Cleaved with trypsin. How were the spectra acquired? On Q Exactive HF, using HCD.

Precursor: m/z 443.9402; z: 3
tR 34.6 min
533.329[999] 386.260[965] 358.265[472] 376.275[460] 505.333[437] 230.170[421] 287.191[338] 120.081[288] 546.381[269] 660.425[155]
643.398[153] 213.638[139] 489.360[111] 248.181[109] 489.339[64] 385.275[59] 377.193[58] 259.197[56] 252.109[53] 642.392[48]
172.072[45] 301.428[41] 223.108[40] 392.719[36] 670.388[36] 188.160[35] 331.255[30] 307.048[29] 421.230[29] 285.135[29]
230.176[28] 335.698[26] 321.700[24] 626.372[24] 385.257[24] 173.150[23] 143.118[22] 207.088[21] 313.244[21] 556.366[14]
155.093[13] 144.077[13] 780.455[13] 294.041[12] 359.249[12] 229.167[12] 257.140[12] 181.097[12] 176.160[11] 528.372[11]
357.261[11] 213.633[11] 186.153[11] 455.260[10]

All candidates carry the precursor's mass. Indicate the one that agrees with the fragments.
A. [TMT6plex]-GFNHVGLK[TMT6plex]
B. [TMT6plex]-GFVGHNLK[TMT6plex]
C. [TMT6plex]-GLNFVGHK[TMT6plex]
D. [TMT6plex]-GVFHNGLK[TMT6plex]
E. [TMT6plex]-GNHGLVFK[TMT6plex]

Answer: D

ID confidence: firm, 99%
Labelled peaks:
y1 376.275
y2 489.360
y3 546.381
y4 660.425
b1 287.191
b2 386.260
b3 533.329
b4 670.388
b4++ 335.698
b5++ 392.719
b6++ 421.230
y1-NH3 359.249
y3-H2O 528.372
y4-NH3 643.398
y5-NH3 780.455
a1 259.197
a2 358.265
a3 505.333
a4 642.392
int NG-CO 144.077
int NG 172.072
int HN 252.109
int FH-CO 257.140
int FH 285.135
imm(F) 120.081
intact tag 230.170